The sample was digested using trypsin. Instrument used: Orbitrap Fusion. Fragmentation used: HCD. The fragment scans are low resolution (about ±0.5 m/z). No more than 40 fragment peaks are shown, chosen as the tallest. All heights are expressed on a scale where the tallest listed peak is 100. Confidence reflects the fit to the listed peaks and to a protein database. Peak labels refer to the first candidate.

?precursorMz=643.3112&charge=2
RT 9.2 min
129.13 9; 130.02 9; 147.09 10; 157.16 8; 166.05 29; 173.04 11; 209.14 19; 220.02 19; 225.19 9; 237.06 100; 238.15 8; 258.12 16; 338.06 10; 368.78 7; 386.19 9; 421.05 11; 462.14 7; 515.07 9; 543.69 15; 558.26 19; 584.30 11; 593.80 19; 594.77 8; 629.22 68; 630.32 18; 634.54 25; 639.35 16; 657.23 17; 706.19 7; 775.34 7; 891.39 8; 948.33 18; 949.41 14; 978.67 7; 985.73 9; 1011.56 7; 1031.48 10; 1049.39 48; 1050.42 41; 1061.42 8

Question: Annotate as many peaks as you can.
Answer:
y1	147.09
y5	629.22
y7	891.39
y8	948.33
y9	1049.39
y10²⁺	593.80
b2	237.06
b3	338.06
b6	657.23
b9	1011.56
y2-NH3	258.12
y3-H2O	386.19
y4-NH3	515.07
y9-H2O	1031.48
b2-NH3	220.02
b7-H2O²⁺	368.78
a2	209.14
p-H2O²⁺	634.54
y5 M+1	630.32
y8 M+1	949.41

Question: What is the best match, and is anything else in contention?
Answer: VHTGFDPQEQK - 0.99

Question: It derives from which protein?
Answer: Serine/threonine-protein kinase PAK 5 (Pak5, Q8C015), residues 21 to 31.

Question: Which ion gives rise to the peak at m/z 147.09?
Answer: What appears at m/z 147.09 is y1, namely the last residue (K), charge 1+.